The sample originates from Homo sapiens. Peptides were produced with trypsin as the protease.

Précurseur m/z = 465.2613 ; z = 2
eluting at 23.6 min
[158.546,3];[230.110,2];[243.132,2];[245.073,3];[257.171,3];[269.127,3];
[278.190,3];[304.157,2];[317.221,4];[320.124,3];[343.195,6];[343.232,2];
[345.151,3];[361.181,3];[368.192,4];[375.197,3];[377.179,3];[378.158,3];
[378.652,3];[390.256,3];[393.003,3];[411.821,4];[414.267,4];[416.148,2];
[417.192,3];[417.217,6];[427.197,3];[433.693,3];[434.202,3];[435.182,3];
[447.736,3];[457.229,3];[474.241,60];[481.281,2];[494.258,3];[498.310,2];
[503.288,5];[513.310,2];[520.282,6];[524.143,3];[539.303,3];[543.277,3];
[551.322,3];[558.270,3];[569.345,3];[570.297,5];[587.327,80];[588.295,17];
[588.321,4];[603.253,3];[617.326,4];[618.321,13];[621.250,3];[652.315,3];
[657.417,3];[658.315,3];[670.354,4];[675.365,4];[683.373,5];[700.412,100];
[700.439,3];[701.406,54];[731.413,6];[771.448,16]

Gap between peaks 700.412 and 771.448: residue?
They sit 71.036 apart, and that matches alanine (A) (residue mass 71.037).

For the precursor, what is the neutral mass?
Neutral mass = 2 × (m/z − 1.00728) = 928.508 Da.

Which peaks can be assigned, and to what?
417.217 y4; 474.241 y5 +G; 587.327 y6 +L; 700.412 y7 +L; 771.448 y8 +A; 230.110 b2 +[Carbamidomethyl]-TA; 343.195 b3 +L; 513.310 b5 +LG; 570.297 y6-NH3; 683.373 y7-NH3

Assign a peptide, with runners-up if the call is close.
[Carbamidomethyl]-TALLGGGQR
Estimated confidence: highly likely

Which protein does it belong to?
Propionyl-CoA carboxylase beta chain, mitochondrial (PCCB, P05166), residues 45 to 53.

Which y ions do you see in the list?
y4, y5, y6, y7 and y8.